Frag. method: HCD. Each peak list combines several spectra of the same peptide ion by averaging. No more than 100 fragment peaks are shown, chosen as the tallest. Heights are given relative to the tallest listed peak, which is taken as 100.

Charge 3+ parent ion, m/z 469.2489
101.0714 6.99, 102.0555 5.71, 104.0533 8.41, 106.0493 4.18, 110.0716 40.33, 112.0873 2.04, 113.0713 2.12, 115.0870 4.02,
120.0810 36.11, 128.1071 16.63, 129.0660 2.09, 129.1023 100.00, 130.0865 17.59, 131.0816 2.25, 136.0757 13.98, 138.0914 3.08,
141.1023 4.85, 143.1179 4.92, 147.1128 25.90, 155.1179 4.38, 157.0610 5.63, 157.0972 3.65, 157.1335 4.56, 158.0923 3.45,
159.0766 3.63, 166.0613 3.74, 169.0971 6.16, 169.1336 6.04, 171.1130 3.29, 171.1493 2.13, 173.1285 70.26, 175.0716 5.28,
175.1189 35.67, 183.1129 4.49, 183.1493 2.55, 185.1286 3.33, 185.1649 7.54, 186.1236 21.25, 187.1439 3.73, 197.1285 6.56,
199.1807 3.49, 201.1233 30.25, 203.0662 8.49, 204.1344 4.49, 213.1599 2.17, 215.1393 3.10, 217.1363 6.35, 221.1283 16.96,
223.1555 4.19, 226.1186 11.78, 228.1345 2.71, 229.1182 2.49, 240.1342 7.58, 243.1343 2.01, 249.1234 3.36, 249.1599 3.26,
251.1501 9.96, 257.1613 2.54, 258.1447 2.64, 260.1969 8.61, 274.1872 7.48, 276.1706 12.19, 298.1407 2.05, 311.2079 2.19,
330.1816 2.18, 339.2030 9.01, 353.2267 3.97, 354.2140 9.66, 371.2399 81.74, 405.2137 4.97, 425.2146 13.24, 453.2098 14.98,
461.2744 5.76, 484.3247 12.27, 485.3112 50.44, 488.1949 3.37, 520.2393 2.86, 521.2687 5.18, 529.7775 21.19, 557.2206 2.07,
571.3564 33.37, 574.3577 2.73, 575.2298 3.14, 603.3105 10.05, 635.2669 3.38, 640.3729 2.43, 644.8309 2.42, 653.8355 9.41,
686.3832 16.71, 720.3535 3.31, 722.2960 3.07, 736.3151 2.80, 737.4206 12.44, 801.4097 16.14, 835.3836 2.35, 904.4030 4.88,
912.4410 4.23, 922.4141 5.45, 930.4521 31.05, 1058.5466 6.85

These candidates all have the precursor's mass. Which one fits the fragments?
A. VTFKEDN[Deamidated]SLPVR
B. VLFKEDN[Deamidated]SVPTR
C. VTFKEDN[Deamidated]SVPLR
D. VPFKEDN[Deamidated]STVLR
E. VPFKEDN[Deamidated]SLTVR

VTFKEDN[Deamidated]SLPVR, listed as A. The counts of b and y ions that match are 17 for A, 4 for B, 14 for C, 3 for D and 4 for E.

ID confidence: near certain
Annotation:
m/z 175.1189: y1
m/z 274.1872: y2
m/z 371.2399: y3
m/z 186.1236: y3^2+
m/z 484.3247: y4
m/z 571.3564: y5
m/z 686.3832: y6
m/z 801.4097: y7
m/z 930.4521: y8
m/z 1058.5466: y9
m/z 529.7775: y9^2+
m/z 603.3105: y10^2+
m/z 653.8355: y11^2+
m/z 201.1233: b2
m/z 720.3535: b6
m/z 835.3836: b7
m/z 922.4141: b8
m/z 158.0923: y1-NH3
m/z 257.1613: y2-NH3
m/z 353.2267: y3-H2O
m/z 354.2140: y3-NH3
m/z 912.4410: y8-H2O
m/z 521.2687: y9-NH3^2+
m/z 644.8309: y11-H2O^2+
m/z 183.1129: b2-H2O
m/z 330.1816: b3-H2O
m/z 904.4030: b8-H2O
m/z 173.1285: a2
m/z 169.1336: PV-CO internal
m/z 175.0716: N[Deamidated]S-CO internal
m/z 197.1285: PV internal
m/z 203.0662: N[Deamidated]S internal
m/z 221.1283: TF-CO internal
m/z 240.1342: KE-H2O internal
m/z 249.1234: TF internal
m/z 258.1447: KE internal
m/z 276.1706: FK internal
m/z 405.2137: FKE internal
m/z 488.1949: KEDN[Deamidated] internal
m/z 520.2393: FKED internal
m/z 102.0555: imm E
m/z 112.0873: imm R-NH3
m/z 120.0810: imm F